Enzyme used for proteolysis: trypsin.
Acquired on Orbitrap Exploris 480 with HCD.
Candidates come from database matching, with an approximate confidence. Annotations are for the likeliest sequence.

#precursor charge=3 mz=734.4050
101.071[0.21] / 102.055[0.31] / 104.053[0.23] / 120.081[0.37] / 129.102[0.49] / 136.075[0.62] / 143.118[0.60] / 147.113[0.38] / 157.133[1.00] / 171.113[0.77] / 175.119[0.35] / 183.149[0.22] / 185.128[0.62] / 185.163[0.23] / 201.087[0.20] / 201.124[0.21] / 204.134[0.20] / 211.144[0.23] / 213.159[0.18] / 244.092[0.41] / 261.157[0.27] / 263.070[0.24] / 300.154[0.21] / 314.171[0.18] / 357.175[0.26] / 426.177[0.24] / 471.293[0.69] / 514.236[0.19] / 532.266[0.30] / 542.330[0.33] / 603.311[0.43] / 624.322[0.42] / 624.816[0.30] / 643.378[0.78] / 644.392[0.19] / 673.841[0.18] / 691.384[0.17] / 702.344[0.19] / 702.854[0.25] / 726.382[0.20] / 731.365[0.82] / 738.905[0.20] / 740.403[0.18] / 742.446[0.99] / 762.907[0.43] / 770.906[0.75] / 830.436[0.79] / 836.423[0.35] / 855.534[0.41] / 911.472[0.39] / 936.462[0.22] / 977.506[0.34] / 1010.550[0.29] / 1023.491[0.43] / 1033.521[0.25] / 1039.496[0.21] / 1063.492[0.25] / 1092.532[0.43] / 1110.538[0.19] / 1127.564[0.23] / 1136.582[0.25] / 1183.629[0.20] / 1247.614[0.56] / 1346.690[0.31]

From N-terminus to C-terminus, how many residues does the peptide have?
The peptide is 20 residues long.

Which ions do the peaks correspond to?
147.113 = y1+, 261.157 = y2+, 471.293 = y4+, 542.330 = y5+, 643.378 = y6+, 742.446 = y7+, 855.534 = y8+, 185.128 = b2+, 314.171 = b3+, 1033.521 = b9+, 1247.614 = b11+, 1346.690 = b12+, 673.841 = b12++, 129.102 = y1-H2O+, 157.133 = a2+, 143.118 = int. GL-CO, 171.113 = int. GL, 183.149 = int. PI-CO, 185.163 = int. LV-CO, 201.124 = int. VT, 211.144 = int. PI, 213.159 = int. LV, 300.154 = int. EGL, 102.055 = immonium E, 136.075 = immonium Y

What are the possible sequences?
AIEEYKEGLVDVIVTAPINK, confident
Probably mixed in: NAM[Oxidation]LSNMAC[Carbamidomethyl]SLIK [z=2] - 691.384 = y6+, 936.462 = y8+, 1023.491 = y9+, 1136.582 = y10+